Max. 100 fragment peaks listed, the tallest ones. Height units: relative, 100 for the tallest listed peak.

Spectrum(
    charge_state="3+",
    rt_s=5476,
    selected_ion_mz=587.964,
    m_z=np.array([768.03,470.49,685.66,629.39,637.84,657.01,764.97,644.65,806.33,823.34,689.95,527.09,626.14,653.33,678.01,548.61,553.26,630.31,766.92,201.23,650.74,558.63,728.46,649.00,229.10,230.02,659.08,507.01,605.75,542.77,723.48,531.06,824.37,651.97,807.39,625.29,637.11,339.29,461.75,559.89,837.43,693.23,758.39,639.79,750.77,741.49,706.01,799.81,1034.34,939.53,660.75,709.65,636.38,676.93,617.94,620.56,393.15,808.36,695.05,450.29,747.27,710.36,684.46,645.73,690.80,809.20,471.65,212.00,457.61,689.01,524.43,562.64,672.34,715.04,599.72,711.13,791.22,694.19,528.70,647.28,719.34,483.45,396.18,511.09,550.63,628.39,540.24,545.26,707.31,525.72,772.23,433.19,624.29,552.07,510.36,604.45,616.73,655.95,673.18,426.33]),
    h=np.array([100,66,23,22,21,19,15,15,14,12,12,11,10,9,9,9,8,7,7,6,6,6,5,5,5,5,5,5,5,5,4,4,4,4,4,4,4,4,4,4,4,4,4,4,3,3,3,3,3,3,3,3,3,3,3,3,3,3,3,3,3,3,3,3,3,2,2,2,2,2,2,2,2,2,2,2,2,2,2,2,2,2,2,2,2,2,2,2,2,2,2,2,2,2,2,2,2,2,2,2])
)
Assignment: DNYGPYLPNVGPKISGA, 0.99
Modifications: none | Chemical formula: C80H120N20O25 | Theoretical neutral mass: 1760.8733 Da | Matched intensity: 36% | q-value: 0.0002 | Measured neutral mass: 1760.870 Da | Stretches of unproven order: D1-Y3, P5-Y6, P8-N9, G11-P12, K13-I14, S15-A17
Peak labels: 470.49 -> y10(2+), 685.66 -> y14(2+), 629.39 -> y7, 657.01 -> y13(2+), 764.97 -> b14(2+), 644.65 -> b12(2+), 806.33 -> b7-NH3, 823.34 -> b7, 527.09 -> y11(2+), 630.31 -> y7 isotope, 728.46 -> y8, 824.37 -> b7 isotope, 807.39 -> b7-NH3 isotope, 939.53 -> y10, 393.15 -> b3, 450.29 -> b4

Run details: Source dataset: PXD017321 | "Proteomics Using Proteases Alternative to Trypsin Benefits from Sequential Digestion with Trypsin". The sample material stems from Schizosaccharomyces pombe OY26. Recorded for this sample: strain: oy26; material: whole cell lysate; extract: in-gel digest with AspN. The digestion used Asp-N. The peptide ions were fragmented by CID; the mass spectrometer was LTQ Orbitrap Elite. Fragments were measured at unit resolution, so match them within 0.5 m/z.